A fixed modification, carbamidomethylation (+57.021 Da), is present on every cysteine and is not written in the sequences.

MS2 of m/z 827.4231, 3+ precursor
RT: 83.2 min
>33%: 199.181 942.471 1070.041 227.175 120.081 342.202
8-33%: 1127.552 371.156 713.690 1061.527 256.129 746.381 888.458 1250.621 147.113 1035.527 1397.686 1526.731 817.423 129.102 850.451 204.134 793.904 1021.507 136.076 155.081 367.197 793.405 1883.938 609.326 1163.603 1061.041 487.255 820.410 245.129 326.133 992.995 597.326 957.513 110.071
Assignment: LLDPGTPFLEFSQFAAHELYGK - 0.99
Modified residues: none
Elemental formula: C118H170N26O33
Calculated mass: 2479.2424 Da
Bonds covered: 17 of 21
Neutral mass: 2479.247 Da
Ions assigned:
* 147.113 = y1 +K
* 204.134 = y2 +G
* 367.197 = y3 +Y
* 609.326 = y5 +EL
* 746.381 = y6 +H
* 817.423 = y7 +A
* 888.458 = y8 +A
* 1035.527 = y9 +F
* 1250.621 = y11 +SQ
* 1397.686 = y12 +F
* 1526.731 = y13 +E
* 820.410 = y14++ +L
* 1883.938 = y16 +PF
* 942.471 = y16++
* 992.995 = y17++ +T
* 1021.507 = y18++ +G
* 1070.041 = y19++ +P
* 713.690 = y19+++
* 1127.552 = y20++ +D
* 227.175 = b2 +LL
* 342.202 = b3 +D
* 597.326 = b6 +PGT
* 129.102 = y1-H2O
* 1061.527 = y19-NH3++
* 199.181 = a2
* 155.081 = internal PG
* 245.129 = internal PF
* 256.129 = internal PGT
* 371.156 = internal DPGT
* 487.255 = internal PFLE
* 110.071 = imm. H
* 120.081 = imm. F
* 136.076 = imm. Y

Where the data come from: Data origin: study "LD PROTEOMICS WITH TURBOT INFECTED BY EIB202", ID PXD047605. The sample was sourced from Scophthalmus maximus. Recorded for this sample: material: liver lipid droplets; time: 48 hours post-injection; treatment: PBS injection (control). Protease: trypsin. Spectra from Q Exactive HF, fragmentation method HCD.